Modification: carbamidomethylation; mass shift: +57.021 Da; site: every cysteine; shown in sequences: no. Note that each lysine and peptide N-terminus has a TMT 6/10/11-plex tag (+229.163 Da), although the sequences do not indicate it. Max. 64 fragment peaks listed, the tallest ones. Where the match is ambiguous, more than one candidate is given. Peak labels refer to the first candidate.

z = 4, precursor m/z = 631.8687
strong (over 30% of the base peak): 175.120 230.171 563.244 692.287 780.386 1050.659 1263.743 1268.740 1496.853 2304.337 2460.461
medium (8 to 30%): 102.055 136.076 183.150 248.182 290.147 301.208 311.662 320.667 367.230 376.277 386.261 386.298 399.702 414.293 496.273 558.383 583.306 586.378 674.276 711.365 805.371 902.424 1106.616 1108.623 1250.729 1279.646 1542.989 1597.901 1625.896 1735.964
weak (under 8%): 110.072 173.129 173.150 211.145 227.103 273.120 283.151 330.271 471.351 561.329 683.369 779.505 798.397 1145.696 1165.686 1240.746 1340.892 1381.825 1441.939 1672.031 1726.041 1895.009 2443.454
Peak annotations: y(1) +K (376.277), y(5) (1340.892), y(6) +T (1441.939), y(7) +T (1542.989), y(8) +E (1672.031), b(1) +A (301.208), b(2) +I (414.293), b(3) +M(+15.99) (561.329), a(2) (386.298), Imm-E (102.055), Imm-Y (136.076), whole tag (230.171)
Interpretation: AIM(+15.99)YEETTYSKKK (confidence 90%)
Modifications: oxidation on M3; Precursor error: +1.1 ppm; Explained intensity: 17%; Backbone bonds with an ion: 8 of 12; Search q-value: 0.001

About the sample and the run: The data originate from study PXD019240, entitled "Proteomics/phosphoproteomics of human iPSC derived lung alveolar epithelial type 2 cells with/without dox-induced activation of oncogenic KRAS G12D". Source species: Homo sapiens. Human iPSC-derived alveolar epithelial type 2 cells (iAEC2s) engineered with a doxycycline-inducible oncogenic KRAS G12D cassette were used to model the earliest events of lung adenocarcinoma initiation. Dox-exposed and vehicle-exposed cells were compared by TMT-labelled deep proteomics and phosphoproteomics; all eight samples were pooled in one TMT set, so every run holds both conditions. Experimental condition: strain: iPSC line with NKX2-1 GFP and SFTPC tdTomato reporters; material: iPSC-derived alveolar epithelial type 2 cells; genotype: doxycycline-inducible KRAS G12D in AAVS1; extract: whole proteome; tmt mix: doxycycline vs vehicle. The protease used was trypsin. Note that the instrument was Q Exactive HF-X. Fragment peaks have been charge-reduced to 1+ wherever their charge could be determined.